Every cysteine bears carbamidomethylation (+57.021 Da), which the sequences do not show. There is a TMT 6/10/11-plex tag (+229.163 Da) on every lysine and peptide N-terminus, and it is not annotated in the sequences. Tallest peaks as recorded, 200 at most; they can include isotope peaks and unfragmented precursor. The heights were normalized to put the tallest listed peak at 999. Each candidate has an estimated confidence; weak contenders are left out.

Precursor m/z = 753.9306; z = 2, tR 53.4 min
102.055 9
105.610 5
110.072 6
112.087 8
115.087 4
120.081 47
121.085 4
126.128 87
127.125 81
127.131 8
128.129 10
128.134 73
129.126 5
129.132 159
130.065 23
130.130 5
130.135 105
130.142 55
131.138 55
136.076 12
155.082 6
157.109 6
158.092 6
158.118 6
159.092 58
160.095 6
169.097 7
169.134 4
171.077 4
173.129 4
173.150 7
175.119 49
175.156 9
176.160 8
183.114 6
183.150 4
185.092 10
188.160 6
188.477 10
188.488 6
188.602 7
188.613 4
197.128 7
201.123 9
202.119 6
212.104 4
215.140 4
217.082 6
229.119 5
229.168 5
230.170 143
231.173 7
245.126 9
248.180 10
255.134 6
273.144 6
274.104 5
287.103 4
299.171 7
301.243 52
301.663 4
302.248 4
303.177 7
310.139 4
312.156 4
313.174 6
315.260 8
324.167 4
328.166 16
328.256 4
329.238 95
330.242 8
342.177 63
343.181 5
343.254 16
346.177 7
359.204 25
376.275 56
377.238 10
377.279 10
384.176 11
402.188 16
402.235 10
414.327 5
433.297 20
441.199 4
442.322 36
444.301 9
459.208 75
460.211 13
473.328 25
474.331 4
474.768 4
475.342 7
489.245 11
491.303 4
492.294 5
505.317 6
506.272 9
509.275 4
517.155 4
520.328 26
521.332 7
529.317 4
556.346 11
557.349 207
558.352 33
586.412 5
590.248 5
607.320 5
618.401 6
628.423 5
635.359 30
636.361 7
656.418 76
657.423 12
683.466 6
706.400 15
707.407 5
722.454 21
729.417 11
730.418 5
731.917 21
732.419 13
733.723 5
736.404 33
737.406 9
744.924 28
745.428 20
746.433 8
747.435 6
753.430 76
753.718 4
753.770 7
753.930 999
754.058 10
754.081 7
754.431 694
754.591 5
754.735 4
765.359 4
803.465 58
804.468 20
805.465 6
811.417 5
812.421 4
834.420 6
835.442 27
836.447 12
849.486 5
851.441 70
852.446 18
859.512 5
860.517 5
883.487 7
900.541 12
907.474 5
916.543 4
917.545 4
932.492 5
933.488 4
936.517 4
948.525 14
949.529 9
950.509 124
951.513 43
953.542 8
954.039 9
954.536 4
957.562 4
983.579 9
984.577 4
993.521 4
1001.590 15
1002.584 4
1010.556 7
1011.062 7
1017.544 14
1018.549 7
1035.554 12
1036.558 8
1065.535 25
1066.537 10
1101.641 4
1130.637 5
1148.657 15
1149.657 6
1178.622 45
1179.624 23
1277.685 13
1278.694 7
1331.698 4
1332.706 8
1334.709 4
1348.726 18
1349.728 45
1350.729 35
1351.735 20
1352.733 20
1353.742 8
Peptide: VLDVPFTFPSR 99%
Mods: only the fixed ones; Molecular formula: C69[13C]4H112N15[15N]O18; Calculated monoisotopic mass: 1505.8445 Da; Precursor mass error: +1.4 ppm; Share of listed intensity explained: 72%; Cleavages seen: 8 of 10; Precursor neutral mass: 1505.847 Da; Peptide ends: one end was not made by the enzyme; Stretches of unproven order: P5-F6, P9-S10
Interpreted peaks: immonium R-NH3 at 112.087 | immonium F at 120.081 | immonium F M+1 at 121.085 | reporter at 126.128 | reporter at 127.125 | reporter at 127.131 | reporter at 128.129 | reporter at 128.134 | reporter at 129.126 | reporter at 129.132 | reporter at 130.130 | reporter at 130.135 | reporter at 130.142 | reporter at 131.138 | y1-H2O at 157.109 | y1-NH3 at 158.092 | int. VP-CO at 169.134 | y1 at 175.119 | int. PS at 185.092 | int. VP at 197.128 | int. LD-CO at 201.123 | int. LD at 229.119 | whole tag at 230.170 | whole tag M+1 at 231.173 | y2-NH3 at 245.126 | a1 at 301.243 | a1 M+1 at 302.248 | int. DVP at 312.156 | int. PFT-H2O at 328.166 | b1 at 329.238 | b1 M+1 at 330.242 | y3-NH3 at 342.177 | y3-NH3 M+1 at 343.181 | int. PFT at 346.177 | y3 at 359.204 | a2 at 414.327 | b2 at 442.322 | y4-NH3 at 489.245 | y4 at 506.272 | b3 at 557.349 | b3 M+1 at 558.352 | y5 at 607.320 | a4 at 628.423 | b4 at 656.418 | b4 M+1 at 657.423 | precursor-H2O++ at 744.924 | precursor-H2O++ M+1 at 745.428 | precursor++ at 753.930 | precursor++ M+1 at 754.431 | y7-NH3 at 834.420 | y7 at 851.441 | y7 M+1 at 852.446 | b6 at 900.541 | y8-H2O at 932.492 | y8-H2O M+1 at 933.488 | y8 at 950.509 | y8 M+1 at 951.513 | b7-H2O at 983.579 | b7-H2O M+1 at 984.577 | b7 at 1001.590 | b7 M+1 at 1002.584 | y9 at 1065.535 | y9 M+1 at 1066.537 | b8-H2O at 1130.637 | b8 at 1148.657 | b8 M+1 at 1149.657 | y10 at 1178.622 | y10 M+1 at 1179.624

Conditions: The sample under study is from Oceanidesulfovibrio marinus. Conditions of this sample: run type: fraction series; strain: CS1; material: cells. Protease for the digest: trypsin. Spectra were recorded on Q Exactive Plus using HCD fragmentation.